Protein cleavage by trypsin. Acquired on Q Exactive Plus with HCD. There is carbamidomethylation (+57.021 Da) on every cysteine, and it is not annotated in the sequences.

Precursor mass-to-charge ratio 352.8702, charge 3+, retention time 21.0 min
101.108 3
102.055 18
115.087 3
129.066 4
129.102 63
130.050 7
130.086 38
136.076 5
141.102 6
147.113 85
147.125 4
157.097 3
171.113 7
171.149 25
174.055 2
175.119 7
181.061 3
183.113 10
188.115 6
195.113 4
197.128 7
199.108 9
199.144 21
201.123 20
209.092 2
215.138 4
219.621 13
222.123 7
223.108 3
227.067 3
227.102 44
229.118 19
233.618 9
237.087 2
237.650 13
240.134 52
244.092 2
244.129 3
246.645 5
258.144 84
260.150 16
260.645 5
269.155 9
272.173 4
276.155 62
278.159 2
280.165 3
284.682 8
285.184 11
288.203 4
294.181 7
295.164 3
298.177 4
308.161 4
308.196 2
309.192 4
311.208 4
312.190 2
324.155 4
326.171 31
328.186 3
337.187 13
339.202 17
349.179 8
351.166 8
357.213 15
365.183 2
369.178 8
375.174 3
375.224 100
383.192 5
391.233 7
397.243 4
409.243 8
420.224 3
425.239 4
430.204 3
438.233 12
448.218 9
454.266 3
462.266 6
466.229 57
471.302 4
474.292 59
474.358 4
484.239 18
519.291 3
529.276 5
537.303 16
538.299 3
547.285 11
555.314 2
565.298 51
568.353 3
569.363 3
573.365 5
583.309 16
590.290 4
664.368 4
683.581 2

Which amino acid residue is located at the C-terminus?
It is lysine (K).

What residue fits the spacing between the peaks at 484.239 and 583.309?
Delta = 99.070; match: valine (V) (residue mass 99.068).

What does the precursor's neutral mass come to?
1055.589 Da, i.e. (m/z − 1.00728) × 3.

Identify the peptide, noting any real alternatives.
EKPEVVVEK
Confidence in the match: 99%

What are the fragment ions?
| m/z | ion |
|---|---|
| 375.224 | y3 |
| 147.113 | y1 |
| 258.144 | b2 |
| 129.102 | y1-H2O |
| 276.155 | y2 |
| 474.292 | y4 |
| 466.229 | b4-H2O |
| 240.134 | b2-H2O |
| 565.298 | b5-H2O |
| 227.102 | PE internal |
| 130.086 | y1-NH3 |
| 326.171 | PEV internal |
| 171.149 | VV-CO internal |
| 199.144 | VV internal |
| 201.123 | EV-CO internal |
| 229.118 | EV internal |
| 102.055 | a1 |
| 484.239 | b4 |
| 583.309 | b5 |
| 357.213 | y3-H2O |
| 337.187 | b3-H2O |
| 237.650 | y4++ |
| 199.108 | PE-CO internal |
| 233.618 | b4-H2O++ |
| 188.115 | y3++ |
| 573.365 | y5 |
| 425.239 | PEVV internal |
| 664.368 | b6-H2O |
| 308.161 | PEV-H2O internal |
| 454.266 | KPEV internal |
| 328.186 | EVV internal |
| 101.108 | immonium K |
| 209.092 | PE-H2O internal |
| 555.314 | a5 |

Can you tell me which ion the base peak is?
The ion y3 gives the peak at m/z 375.224; it corresponds to the last 3 residues (VEK), charge 1+.

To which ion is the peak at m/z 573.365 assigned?
It is y5 at m/z 573.365: the last 5 residues (VVVEK), charge 1+.

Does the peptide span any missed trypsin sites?
Missed sites: 0.